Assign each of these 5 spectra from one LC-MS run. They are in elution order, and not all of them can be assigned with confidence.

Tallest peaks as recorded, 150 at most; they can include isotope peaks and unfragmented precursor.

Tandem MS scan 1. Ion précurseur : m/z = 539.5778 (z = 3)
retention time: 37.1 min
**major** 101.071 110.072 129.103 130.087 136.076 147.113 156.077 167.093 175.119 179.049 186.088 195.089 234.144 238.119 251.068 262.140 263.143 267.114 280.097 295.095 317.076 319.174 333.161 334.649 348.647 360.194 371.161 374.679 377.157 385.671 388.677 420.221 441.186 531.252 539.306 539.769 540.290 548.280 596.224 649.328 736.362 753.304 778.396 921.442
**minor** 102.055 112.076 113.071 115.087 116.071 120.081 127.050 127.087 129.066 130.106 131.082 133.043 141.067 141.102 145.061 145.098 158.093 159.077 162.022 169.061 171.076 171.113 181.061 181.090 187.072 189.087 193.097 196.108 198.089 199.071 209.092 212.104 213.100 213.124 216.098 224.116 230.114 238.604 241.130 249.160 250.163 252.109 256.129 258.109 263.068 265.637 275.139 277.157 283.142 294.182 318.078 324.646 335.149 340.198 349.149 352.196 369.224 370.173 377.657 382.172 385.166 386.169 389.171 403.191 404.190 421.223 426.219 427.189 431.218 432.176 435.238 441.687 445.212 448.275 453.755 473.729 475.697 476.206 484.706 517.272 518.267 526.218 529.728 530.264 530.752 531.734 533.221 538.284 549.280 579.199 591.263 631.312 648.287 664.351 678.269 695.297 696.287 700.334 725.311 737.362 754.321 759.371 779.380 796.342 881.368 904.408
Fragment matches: 175.119 -> y1+; 319.174 -> y3+; 420.221 -> y4+; 548.280 -> y5+; 649.328 -> y6+; 736.362 -> y7+; 921.442 -> y9+; 195.089 -> b1+; 252.109 -> b2+; 389.171 -> b3+; 476.206 -> b4+; 238.604 -> b4++; 533.221 -> b5+; 267.114 -> b5++; 696.287 -> b6+; 348.647 -> b6++; 753.304 -> b7+; 377.157 -> b7++; 881.368 -> b8+; 441.186 -> b8++; 484.706 -> b9++; 158.093 -> y1-NH3+; 403.191 -> y4-NH3+; 530.264 -> y5-H2O+; 531.252 -> y5-NH3+; 265.637 -> y5-H2O++; 631.312 -> y6-H2O+; 904.408 -> y9-NH3+; 371.161 -> b3-H2O+; 258.109 -> b5-H2O++; 678.269 -> b6-H2O+; 432.176 -> b8-H2O++; 475.697 -> b9-H2O++; 526.218 -> b10-H2O++; 167.093 -> a1+; 224.116 -> a2+; 725.311 -> a7+; 127.050 -> int(SG-H2O); 131.082 -> int(TG-CO); 141.067 -> int(TG-H2O); 145.061 -> int(SG); 159.077 -> int(TG); 171.076 -> int(ST-H2O); 186.088 -> int(GQ); 189.087 -> int(ST); 198.089 -> int(QS-H2O); 212.104 -> int(TQ-H2O); 216.098 -> int(QS); 230.114 -> int(TQ); 349.149 -> int(YGQ); 101.071 -> Q immonium; 110.072 -> H immonium; 136.076 -> Y immonium; 377.657 -> b7++ iso1; 421.223 -> y4+ iso1; 441.687 -> b8++ iso1; 549.280 -> y5+ iso1; 737.362 -> y7+ iso1
Sequence: (+57.02)-HGHSGYGQSTQTGSR
Est. probability: 45%
Competing matches: H(+57.02)GHSGYGQSTQTGSR, 15%; HGH(+57.02)SGYGQSTQTGSR, 10%

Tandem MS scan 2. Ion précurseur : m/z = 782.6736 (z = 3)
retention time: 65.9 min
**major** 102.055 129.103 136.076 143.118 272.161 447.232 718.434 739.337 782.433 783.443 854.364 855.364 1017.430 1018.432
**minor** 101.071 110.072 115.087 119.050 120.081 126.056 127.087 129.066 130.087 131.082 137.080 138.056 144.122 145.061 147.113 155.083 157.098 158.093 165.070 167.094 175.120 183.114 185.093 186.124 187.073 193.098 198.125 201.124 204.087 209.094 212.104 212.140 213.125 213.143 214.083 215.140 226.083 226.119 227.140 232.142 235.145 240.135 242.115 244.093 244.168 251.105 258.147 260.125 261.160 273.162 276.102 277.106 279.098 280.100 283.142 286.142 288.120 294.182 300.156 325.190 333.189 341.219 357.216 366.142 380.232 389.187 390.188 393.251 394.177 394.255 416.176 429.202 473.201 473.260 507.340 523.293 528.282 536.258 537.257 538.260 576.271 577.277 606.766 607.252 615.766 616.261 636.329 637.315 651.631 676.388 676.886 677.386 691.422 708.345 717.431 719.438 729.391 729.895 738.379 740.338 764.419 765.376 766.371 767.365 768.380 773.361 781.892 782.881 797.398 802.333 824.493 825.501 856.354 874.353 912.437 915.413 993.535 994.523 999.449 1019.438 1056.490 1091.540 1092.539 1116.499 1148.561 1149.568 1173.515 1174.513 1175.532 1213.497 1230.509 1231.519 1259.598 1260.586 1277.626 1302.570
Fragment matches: 175.120 -> y1+; 232.142 -> y2+; 333.189 -> y3+; 447.232 -> y4+; 576.271 -> y5+; 739.337 -> y6+; 854.364 -> y7+; 1017.430 -> y8+; 1116.499 -> y9+; 1173.515 -> y10+; 1302.570 -> y11+; 300.156 -> b2+; 429.202 -> b3+; 915.413 -> b7+; 1230.509 -> b10+; 615.766 -> b10++; 158.093 -> y1-NH3+; 1213.497 -> b10-NH3+; 606.766 -> b10-H2O++; 607.252 -> b10-NH3++; 143.118 -> a1+; 272.161 -> a2+; 129.103 -> int(GV-CO); 157.098 -> int(GV); 187.073 -> int(EG); 226.083 -> int(NE-H2O); 240.135 -> int(EK-H2O); 244.093 -> int(NE); 251.105 -> int(YD-CO); 258.147 -> int(EK); 279.098 -> int(YD); 286.142 -> int(EGV); 102.055 -> E immonium; 136.076 -> Y immonium; 137.080 -> Y immonium iso1; 144.122 -> a1+ iso1; 273.162 -> a2+ iso1; 280.100 -> int(YD) iso1; 577.277 -> y5+ iso1; 740.338 -> y6+ iso1; 855.364 -> y7+ iso1; 1018.432 -> y8+ iso1; 1019.438 -> y8+ iso2; 1174.513 -> y10+ iso1; 1231.519 -> b10+ iso1
Sequence: (+57.02)-LEEKEDNEEGVYDYENTGR
Est. probability: 70%

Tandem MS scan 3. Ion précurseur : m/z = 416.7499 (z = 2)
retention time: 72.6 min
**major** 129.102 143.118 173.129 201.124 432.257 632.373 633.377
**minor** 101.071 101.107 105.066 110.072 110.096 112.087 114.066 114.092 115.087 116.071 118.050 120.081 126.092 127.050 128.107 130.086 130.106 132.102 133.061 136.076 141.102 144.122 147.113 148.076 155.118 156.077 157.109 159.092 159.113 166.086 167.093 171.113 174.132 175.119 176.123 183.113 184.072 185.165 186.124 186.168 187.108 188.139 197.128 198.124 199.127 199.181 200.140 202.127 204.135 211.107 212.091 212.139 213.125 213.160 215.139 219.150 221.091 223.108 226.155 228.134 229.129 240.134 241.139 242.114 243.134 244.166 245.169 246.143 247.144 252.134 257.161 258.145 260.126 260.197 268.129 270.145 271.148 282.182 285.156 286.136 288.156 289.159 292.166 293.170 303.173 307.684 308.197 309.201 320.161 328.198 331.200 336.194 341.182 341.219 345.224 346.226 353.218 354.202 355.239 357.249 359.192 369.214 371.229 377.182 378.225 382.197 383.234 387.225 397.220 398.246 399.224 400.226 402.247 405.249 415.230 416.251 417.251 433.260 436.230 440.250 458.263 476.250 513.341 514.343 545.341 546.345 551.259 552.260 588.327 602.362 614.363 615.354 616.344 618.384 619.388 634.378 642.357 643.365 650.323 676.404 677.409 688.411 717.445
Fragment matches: 175.119 -> y1+; 345.224 -> y3+; 432.257 -> y4+; 545.341 -> y5+; 632.373 -> y6+; 201.124 -> b2+; 288.156 -> b3+; 157.109 -> y1-H2O+; 229.129 -> y2-NH3+; 328.198 -> y3-NH3+; 614.363 -> y6-H2O+; 307.684 -> y6-H2O++; 183.113 -> b2-H2O+; 270.145 -> b3-H2O+; 173.129 -> a2+; 143.118 -> int(VA-CO); 159.113 -> int(SV-CO); 171.113 -> int(VA); 187.108 -> int(SV); 240.134 -> int(SVA-H2O); 258.145 -> int(SVA); 371.229 -> int(ISVA); 387.225 -> int(SISV); 112.087 -> R-NH3 immonium; 144.122 -> int(VA-CO) iso1; 174.132 -> a2+ iso1; 176.123 -> y1+ iso1; 202.127 -> b2+ iso1; 241.139 -> int(SVA-H2O) iso1; 271.148 -> b3-H2O+ iso1; 289.159 -> b3+ iso1; 346.226 -> y3+ iso1; 433.260 -> y4+ iso1; 546.345 -> y5+ iso1; 633.377 -> y6+ iso1; 634.378 -> y6+ iso2
Sequence: SISISVAR
Est. probability: 85%
Modified residues: none; Precursor error: +4.6 ppm; Intensity explained: 72%; Order not shown by the fragments: S1-I2, V6-A7

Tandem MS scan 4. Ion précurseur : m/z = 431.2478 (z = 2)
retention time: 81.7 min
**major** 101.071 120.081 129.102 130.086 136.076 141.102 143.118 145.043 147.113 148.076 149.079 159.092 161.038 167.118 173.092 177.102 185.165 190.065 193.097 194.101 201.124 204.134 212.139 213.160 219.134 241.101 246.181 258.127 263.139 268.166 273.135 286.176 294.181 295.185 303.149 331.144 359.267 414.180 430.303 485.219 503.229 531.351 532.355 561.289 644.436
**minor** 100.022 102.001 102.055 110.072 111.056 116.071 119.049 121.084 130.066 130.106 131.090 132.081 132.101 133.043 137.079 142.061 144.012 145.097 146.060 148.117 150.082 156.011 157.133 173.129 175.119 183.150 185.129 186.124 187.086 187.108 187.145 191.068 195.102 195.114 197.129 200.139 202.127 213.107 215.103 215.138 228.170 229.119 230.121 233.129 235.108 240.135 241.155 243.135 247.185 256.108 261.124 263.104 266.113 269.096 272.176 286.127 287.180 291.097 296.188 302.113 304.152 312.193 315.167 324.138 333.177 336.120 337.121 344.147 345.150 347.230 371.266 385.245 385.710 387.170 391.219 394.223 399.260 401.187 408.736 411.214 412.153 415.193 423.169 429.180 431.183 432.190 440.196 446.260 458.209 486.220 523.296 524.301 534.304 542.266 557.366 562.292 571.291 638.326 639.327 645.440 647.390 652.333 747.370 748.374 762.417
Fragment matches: 147.113 -> y1+; 246.181 -> y2+; 359.267 -> y3+; 531.351 -> y5+; 644.436 -> y6+; 331.144 -> b2+; 503.229 -> b4+; 129.102 -> y1-H2O+; 130.086 -> y1-NH3+; 228.170 -> y2-H2O+; 414.180 -> b3-H2O+; 485.219 -> b4-H2O+; 190.065 -> a1+; 303.149 -> a2+; 268.166 -> int(LTA-H2O); 286.176 -> int(LTA); 385.245 -> int(TAIV); 399.260 -> int(LTAI); 133.043 -> C(cam) immonium; 130.106 -> y1-H2O+ iso1; 131.090 -> y1-NH3+ iso1; 148.117 -> y1+ iso1; 191.068 -> a1+ iso1; 247.185 -> y2+ iso1; 287.180 -> int(LTA) iso1; 304.152 -> a2+ iso1; 486.220 -> b4-H2O+ iso1; 532.355 -> y5+ iso1; 645.440 -> y6+ iso1
Sequence: (+57.02)-C(+57.02)LTAIVK
Est. probability: 65%

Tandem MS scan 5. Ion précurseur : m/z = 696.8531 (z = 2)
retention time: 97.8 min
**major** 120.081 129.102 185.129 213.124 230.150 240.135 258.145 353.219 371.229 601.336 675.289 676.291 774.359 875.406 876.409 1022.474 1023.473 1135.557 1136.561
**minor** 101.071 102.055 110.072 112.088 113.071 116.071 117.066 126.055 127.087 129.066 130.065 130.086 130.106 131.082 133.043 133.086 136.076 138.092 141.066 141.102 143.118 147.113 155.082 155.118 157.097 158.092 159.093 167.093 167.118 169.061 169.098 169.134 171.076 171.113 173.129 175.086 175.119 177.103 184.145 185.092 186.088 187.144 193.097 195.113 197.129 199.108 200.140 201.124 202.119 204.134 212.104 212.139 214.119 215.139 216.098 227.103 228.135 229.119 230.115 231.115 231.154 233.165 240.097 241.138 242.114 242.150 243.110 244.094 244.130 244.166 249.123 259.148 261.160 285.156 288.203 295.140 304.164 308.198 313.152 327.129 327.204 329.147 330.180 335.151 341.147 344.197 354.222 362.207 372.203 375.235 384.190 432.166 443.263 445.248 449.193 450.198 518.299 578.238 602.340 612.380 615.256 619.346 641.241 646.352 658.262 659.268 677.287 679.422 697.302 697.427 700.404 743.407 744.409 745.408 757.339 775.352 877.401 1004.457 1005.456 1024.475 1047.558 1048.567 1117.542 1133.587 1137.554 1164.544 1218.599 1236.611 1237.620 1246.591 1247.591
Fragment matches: 175.119 -> y1+; 335.151 -> y2+; 449.193 -> y3+; 578.238 -> y4+; 675.289 -> y5+; 774.359 -> y6+; 875.406 -> y7+; 1022.474 -> y8+; 1135.557 -> y9+; 1236.611 -> y10+; 157.097 -> b1+; 258.145 -> b2+; 371.229 -> b3+; 518.299 -> b4+; 619.346 -> b5+; 158.092 -> y1-NH3+; 432.166 -> y3-NH3+; 658.262 -> y5-NH3+; 1004.457 -> y8-H2O+; 1117.542 -> y9-H2O+; 240.135 -> b2-H2O+; 353.219 -> b3-H2O+; 601.336 -> b5-H2O+; 700.404 -> b6-H2O+; 129.102 -> a1+; 230.150 -> a2+; 169.134 -> int(VP-CO); 173.129 -> int(TV-CO); 187.144 -> int(TI-CO); 197.129 -> int(VP); 199.108 -> int(PE-CO); 201.124 -> int(TV); 215.139 -> int(TI); 216.098 -> int(EN-CO); 227.103 -> int(PE); 231.115 -> int(FT-H2O); 233.165 -> int(IF-CO); 244.094 -> int(EN); 249.123 -> int(FT); 261.160 -> int(IF); 341.147 -> int(PEN); 344.197 -> int(TIF-H2O); 362.207 -> int(TIF); 445.248 -> int(FTVP); 102.055 -> E immonium; 112.088 -> R-NH3 immonium; 120.081 -> F immonium; 133.043 -> C(cam) immonium; 130.106 -> a1+ iso1; 231.154 -> a2+ iso1; 241.138 -> b2-H2O+ iso1; 259.148 -> b2+ iso1; 354.222 -> b3-H2O+ iso1; 450.198 -> y3+ iso1; 602.340 -> b5-H2O+ iso1; 659.268 -> y5-NH3+ iso1; 676.291 -> y5+ iso1; 876.409 -> y7+ iso1; 1005.456 -> y8-H2O+ iso1; 1023.473 -> y8+ iso1; 1024.475 -> y8+ iso2; 1136.561 -> y9+ iso1; 1237.620 -> y10+ iso1
Sequence: (+57.02)-VTIFTVPENC(+57.02)R
Est. probability: 85%
Modified residues: carbamidomethylation on the N-terminus and carbamidomethylation on C10; Precursor error: +3.5 ppm; Intensity explained: 77%; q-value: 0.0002; Organism: Homo sapiens; Order not shown by the fragments: none

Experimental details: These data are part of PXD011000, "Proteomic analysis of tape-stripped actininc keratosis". Origin (species): Homo sapiens. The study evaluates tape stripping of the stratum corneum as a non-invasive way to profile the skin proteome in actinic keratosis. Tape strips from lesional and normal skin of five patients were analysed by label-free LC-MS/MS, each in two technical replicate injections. Tape-stripped stratum corneum; RapiGest extraction with sonication and heating, TCEP reduction, iodoacetamide alkylation, trypsin digestion, Oasis HLB desalting; label-free LC-MS/MS on Q Exactive. Recorded for this sample: material: skin stratum corneum (tape strip); clinical group: actinic keratosis lesion. Protease for the digest: trypsin. Mass spectrometer Q Exactive, fragmentation HCD.